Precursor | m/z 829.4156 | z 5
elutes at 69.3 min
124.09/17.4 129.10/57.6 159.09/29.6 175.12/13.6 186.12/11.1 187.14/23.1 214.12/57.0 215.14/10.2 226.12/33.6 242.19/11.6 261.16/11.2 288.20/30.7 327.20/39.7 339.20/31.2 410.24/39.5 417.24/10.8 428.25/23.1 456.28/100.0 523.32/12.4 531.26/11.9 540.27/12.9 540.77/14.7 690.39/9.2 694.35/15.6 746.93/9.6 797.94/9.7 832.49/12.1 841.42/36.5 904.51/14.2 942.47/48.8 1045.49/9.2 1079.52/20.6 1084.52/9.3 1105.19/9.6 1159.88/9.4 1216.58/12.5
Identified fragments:
  175.12 y(1)
  288.20 y(2)
  417.24 y(3)
  694.35 y(5)
  841.42 y(6)
  942.47 y(7)
  1079.52 y(8)
  540.27 y(8)++
  1216.58 y(9)
  531.26 y(8)-H2O++
  159.09 immonium W
  540.77 y(8)++ iso1
Match: [+42.0106]-GILTLKYPMEHGIITNWDDMEKIWHHTFYNELR
Reliability: 0.90
Close rivals: none in contention
Modified residues: acetylation on the N-terminus
Formula: C191H280N48O52S2
Precursor mass error: +5.6 ppm
Cleavages seen: 8 of 32
Precursor neutral mass: 4142.042 Da
Stretches of unproven order: G1-W24, Y29-N30

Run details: Source species: Homo sapiens. Proteins were subjected to digestion with trypsin. The peptide ions were fragmented by HCD.